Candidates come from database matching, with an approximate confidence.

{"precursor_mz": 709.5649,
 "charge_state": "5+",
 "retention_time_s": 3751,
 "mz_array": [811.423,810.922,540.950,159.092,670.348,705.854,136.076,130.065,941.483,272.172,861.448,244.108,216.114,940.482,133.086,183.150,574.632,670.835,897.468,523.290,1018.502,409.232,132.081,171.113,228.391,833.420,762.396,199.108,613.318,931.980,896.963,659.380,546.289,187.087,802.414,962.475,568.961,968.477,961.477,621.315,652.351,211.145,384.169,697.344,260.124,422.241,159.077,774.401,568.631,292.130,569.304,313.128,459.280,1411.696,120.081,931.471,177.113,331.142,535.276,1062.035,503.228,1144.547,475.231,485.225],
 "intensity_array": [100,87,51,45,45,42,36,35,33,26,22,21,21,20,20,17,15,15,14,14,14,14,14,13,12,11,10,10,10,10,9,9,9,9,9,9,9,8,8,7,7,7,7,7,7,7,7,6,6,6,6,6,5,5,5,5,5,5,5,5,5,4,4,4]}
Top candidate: no confident match

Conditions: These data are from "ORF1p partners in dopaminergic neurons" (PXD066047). The sample: material: differentiated dopaminergic neurons. Peptides were generated by digestion with trypsin. The fragmentation method was HCD, and the measurements were made on Orbitrap Exploris 480.